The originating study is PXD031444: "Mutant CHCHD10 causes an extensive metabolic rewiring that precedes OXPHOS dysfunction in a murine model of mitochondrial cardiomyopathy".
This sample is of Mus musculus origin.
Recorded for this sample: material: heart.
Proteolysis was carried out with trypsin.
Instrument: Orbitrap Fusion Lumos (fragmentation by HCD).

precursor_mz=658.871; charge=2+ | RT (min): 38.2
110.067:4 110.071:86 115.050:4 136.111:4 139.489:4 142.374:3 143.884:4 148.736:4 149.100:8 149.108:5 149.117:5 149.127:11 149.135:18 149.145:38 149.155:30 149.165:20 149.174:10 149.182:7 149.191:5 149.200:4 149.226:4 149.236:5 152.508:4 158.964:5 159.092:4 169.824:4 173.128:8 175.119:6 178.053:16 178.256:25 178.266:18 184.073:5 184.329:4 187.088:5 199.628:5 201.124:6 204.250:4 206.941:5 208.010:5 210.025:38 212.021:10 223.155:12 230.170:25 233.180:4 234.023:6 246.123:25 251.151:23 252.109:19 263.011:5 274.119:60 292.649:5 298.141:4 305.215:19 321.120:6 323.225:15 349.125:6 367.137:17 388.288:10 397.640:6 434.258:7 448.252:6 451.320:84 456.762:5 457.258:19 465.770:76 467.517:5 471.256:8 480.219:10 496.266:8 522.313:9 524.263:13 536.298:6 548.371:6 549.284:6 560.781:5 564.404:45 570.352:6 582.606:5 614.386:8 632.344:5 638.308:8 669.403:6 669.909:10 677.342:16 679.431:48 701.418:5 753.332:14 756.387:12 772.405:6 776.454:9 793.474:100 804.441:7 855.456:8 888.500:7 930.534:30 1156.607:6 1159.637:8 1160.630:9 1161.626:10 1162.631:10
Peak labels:
immonium H: 110.071
immonium W: 159.092
internal-LH-CO: 223.155
a2+: 246.123
internal-LH: 251.151
internal-HN: 252.109
b2+: 274.119
tag ion: 305.215
internal-HND: 367.137
y1+: 451.320
y5-H2O++: 456.762
y5-NH3++: 457.258
y5++: 465.770
internal-LHND: 480.219
a4+: 496.266
y6++: 522.313
b4+: 524.263
y2+: 564.404
b5+: 638.308
y3+: 679.431
b6+: 753.332
y4-NH3+: 776.454
y4+: 793.474
y5+: 930.534
Peptide: SWLHNDLK[+304.2071] (99%)
Modifications: a TMTpro tag on K8 | From protein: NADH-ubiquinone oxidoreductase 75 kDa subunit, mitochondrial (Ndufs1, Q91VD9) | Location: 421-428 | Observed mass: 1315.727 Da